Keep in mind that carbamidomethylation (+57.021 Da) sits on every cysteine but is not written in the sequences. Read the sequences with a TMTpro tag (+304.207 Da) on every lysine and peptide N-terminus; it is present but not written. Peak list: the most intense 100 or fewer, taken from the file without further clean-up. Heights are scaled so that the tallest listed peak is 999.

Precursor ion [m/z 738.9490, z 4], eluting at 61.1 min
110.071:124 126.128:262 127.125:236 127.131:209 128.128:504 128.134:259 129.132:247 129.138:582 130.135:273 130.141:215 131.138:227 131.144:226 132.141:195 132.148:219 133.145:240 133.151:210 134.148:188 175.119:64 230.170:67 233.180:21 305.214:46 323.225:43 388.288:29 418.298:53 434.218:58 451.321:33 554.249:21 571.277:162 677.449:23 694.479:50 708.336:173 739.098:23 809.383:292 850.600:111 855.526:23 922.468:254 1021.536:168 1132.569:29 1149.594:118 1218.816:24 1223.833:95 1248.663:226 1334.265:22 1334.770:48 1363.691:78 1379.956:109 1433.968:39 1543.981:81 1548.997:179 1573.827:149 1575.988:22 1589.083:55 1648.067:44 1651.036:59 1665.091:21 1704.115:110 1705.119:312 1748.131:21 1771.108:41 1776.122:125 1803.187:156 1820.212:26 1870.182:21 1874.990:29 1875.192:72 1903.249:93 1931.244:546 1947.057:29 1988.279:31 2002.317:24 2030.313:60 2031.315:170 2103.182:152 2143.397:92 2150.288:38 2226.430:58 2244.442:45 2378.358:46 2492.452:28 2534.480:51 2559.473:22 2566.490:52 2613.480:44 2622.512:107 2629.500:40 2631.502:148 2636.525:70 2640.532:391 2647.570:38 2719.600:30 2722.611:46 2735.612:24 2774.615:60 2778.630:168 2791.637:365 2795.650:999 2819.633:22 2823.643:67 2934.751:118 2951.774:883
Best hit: LKPKPIDVQVITHHMQR
ID confidence: 95%
Mods: only the fixed ones
Elemental formula: C115[13C]21H229N31[15N]6O32S
Calculated mass: 2951.7677 Da
Mass error: -0.3 ppm
Cleavages seen: 13 of 16
Precursor neutral mass: 2951.767 Da
Fragment annotation: y1 (175.119); y3 (434.218); y4 (571.277); y5 (708.336); y6 (809.383); y7 (922.468); y8 (1021.536); y9 (1149.594); y10 (1248.663); y11 (1363.691); y13 (1573.827); y15 (2103.182); b1 (418.298); b2 (850.600); b4 (1379.956); b7 (1705.119); b10 (2031.315); y4-NH3 (554.249); y9-NH3 (1132.569); internal PKPID (855.526); imm H (110.071); intact tag (305.214); reporter ion (126.128); reporter ion (127.125); reporter ion (127.131); reporter ion (128.128); reporter ion (128.134); reporter ion (129.132); reporter ion (129.138); reporter ion (130.135); reporter ion (130.141); reporter ion (131.138); reporter ion (131.144); reporter ion (132.141); reporter ion (132.148); reporter ion (133.145); reporter ion (133.151); reporter ion (134.148)

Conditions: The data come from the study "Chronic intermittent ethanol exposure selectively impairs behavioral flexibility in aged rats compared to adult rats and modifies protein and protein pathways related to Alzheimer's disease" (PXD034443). The sample originates from Rattus norvegicus. Recorded for this sample: material: hippocampus; time: young adult (8 weeks old at start); tmt mix: ethanol gavage and water gavage rats; fraction: 1. The protease here was trypsin. Measured on Q Exactive HF.